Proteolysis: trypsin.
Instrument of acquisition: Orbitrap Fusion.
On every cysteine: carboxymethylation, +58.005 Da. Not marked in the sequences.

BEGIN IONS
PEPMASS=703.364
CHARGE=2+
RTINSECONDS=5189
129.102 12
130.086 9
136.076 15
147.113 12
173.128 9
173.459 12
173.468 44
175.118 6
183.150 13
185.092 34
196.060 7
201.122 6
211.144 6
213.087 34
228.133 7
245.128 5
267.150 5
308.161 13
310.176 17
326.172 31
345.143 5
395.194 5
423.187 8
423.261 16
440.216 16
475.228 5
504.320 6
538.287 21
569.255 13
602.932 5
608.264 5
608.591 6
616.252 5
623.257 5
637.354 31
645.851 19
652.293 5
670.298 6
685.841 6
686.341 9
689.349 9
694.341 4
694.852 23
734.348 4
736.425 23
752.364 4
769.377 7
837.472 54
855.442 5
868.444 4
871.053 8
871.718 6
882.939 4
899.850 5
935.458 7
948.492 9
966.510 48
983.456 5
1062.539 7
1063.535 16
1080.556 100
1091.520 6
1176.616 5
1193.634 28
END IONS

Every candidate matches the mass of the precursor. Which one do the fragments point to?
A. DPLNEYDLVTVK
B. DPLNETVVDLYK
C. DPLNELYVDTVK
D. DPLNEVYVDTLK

DPLNETVVDLYK, choice B.

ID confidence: 0.99
Assignments: 1080.556 (y9) | 837.472 (y7) | 966.510 (y8) | 185.092 (a2) | 213.087 (b2) | 637.354 (y5) | 326.172 (b3) | 1193.634 (y10) | 736.425 (y6) | 694.852 (precursor-NH3^2+) | 538.287 (y4) | 645.851 (y11^2+) | 310.176 (y2) | 423.261 (y3) | 440.216 (b4) | 1063.535 (y9-NH3) | 136.076 (immonium Y) | 569.255 (b5) | 183.150 (internal PL-CO) | 308.161 (b3-H2O) | 147.113 (y1) | 129.102 (y1-H2O) | 173.128 (internal TV-CO) | 130.086 (y1-NH3) | 948.492 (y8-H2O) | 423.187 (b4-NH3) | 1062.539 (y9-H2O) | 228.133 (internal LN) | 769.377 (b7) | 201.122 (internal TV) | 211.144 (internal PL) | 670.298 (b6) | 983.456 (b9) | 345.143 (internal NET) | 1176.616 (y10-NH3) | 652.293 (b6-H2O) | 868.444 (b8)